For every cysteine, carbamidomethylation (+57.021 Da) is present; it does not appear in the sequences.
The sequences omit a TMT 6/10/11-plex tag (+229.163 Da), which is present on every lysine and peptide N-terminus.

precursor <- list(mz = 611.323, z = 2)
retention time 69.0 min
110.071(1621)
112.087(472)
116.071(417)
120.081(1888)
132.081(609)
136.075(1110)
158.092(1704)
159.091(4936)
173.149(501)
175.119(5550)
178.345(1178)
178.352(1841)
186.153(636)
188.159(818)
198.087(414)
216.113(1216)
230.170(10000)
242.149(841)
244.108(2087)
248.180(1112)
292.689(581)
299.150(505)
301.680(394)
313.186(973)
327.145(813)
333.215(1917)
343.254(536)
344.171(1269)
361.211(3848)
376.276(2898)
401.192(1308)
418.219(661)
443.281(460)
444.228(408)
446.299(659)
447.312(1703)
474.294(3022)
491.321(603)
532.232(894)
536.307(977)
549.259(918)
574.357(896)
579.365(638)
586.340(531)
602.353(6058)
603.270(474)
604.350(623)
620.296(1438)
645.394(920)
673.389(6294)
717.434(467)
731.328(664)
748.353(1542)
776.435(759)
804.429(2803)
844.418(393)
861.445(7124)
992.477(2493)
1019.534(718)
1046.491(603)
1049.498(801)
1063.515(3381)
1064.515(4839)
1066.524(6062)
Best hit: MLQAMGWR - 99%
Molecular formula: C51[13C]4H89N14[15N]O12S2; Share of listed intensity explained: 63%; Bonds covered: 7 of 7; Neutral mass: 1220.631 Da; Stretches of unproven order: none
Ion assignments: 175.119 (y1); 418.219 (y3); 549.259 (y4); 620.296 (y5); 748.353 (y6); 361.211 (b1); 474.294 (b2); 602.353 (b3); 673.389 (b4); 804.429 (b5); 861.445 (b6); 158.092 (y1-NH3); 344.171 (y2-NH3); 401.192 (y3-NH3); 532.232 (y4-NH3); 603.270 (y5-NH3); 731.328 (y6-NH3); 844.418 (b6-NH3); 333.215 (a1); 446.299 (a2); 574.357 (a3); 645.394 (a4); 776.435 (a5); 216.113 (internal GW-CO); 242.149 (internal LQ); 244.108 (internal GW); 313.186 (internal LQA); 444.228 (internal LQAM); 112.087 (R-NH3 immonium); 159.091 (W immonium); 230.170 (intact tag)

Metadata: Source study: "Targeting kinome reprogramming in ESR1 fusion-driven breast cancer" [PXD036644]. The study covers Homo sapiens and Mus musculus. Recorded for this sample: material: patient-derived xenograft tumor; clinical group: ER-positive breast cancer; fraction: 04. Digested with trypsin. MS instrument: LTQ Orbitrap | fragmentation: HCD.